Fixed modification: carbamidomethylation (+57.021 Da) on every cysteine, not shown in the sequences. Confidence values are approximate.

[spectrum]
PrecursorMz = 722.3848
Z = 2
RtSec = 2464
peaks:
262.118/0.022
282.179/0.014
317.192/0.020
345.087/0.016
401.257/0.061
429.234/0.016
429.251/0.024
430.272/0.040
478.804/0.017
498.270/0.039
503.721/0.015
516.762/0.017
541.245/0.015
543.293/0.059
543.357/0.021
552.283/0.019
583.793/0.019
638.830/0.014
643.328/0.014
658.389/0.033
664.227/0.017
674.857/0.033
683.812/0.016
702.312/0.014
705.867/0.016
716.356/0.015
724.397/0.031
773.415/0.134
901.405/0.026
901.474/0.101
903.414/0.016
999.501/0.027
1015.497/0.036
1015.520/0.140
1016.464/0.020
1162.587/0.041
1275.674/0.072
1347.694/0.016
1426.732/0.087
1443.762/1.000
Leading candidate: PALFNQDDLIAAR, probability 99%
Molecular formula: C64H102N18O20 | Monoisotopic mass: 1442.7518 Da | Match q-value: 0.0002 | Taxon: Caulobacter vibrioides
Fragment assignments: 317.192 (y3) | 430.272 (y4) | 543.357 (y5) | 658.389 (y6) | 773.415 (y7) | 901.474 (y8) | 1015.520 (y9) | 1162.587 (y10) | 1275.674 (y11) | 282.179 (b3) | 429.251 (b4) | 543.293 (b5) | 901.405 (b8) | 401.257 (a4) | 1443.762 (precursor)

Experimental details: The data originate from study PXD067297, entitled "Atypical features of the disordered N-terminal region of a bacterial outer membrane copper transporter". In terms of species, the sample is from Caulobacter vibrioides NA1000. Sample conditions: strain: NA1000; medium: PYE. Enzyme used for proteolysis: trypsin. Which instrument? timsTOF Pro.